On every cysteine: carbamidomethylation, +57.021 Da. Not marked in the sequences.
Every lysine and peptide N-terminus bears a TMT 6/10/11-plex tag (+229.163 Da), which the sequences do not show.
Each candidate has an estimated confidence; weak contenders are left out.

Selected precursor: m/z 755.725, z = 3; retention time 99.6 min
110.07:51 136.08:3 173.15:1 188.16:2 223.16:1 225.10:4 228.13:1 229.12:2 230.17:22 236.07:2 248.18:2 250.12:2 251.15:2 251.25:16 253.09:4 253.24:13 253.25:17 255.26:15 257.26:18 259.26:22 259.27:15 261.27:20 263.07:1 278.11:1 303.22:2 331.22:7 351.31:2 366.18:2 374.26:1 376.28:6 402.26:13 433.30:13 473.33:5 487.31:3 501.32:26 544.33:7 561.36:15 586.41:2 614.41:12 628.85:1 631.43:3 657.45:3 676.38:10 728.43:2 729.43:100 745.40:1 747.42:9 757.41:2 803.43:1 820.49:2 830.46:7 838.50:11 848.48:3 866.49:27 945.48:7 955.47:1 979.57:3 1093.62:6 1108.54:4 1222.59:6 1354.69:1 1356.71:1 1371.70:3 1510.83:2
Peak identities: [(376.28, "y1 +K"), (433.30, "y2 +G"), (561.36, "y3 +Q"), (676.38, "y4 +D"), (747.42, "y5 +A"), (331.22, "b1 +T"), (402.26, "b2 +A"), (501.32, "b3 +V"), (614.41, "b4 +I"), (729.43, "b5 +D"), (866.49, "b6 +H"), (979.57, "b7 +L"), (1093.62, "b8 +N"), (628.85, "b9++ +Y"), (544.33, "y3-NH3"), (830.46, "y6-CH4SO"), (945.48, "y7-CH4SO"), (1108.54, "y8-CH4SO"), (1222.59, "y9-CH4SO"), (848.48, "b6-H2O"), (1354.69, "b10-NH3"), (303.22, "a1"), (374.26, "a2"), (473.33, "a3"), (586.41, "a4"), (838.50, "a6"), (223.16, "int. HL-CO"), (225.10, "int. DH-CO"), (228.13, "int. LN"), (229.12, "int. ID"), (250.12, "int. NY-CO"), (251.15, "int. HL"), (253.09, "int. DH"), (263.07, "int. DM[Oxidation]"), (278.11, "int. NY"), (366.18, "int. IDH"), (110.07, "immonium H"), (136.08, "immonium Y"), (230.17, "whole tag")]
Possible sequences:
#1 TAVIDHLNYDM[Oxidation]ADQGK - firm
PTMs: oxidation on M11; Elemental formula: C92[13C]8H159N23[15N]2O32S; Calculated mass: 2264.1513 Da; Intensity explained: 70%; Bond coverage: 14 of 15; Neutral mass: 2264.153 Da

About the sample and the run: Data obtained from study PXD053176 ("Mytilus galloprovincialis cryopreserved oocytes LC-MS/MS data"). The sample is from Mytilus galloprovincialis. Recorded for this sample: material: oocytes; multiplexed conditions: seawater control, DMSO 1.5 M, ethylene glycol 1.5 M, each cryoprotectant with flash freezing or monitored slow freezing; fraction: 4. Digestion of the proteins employed trypsin. The measurements were made on LTQ Orbitrap Elite.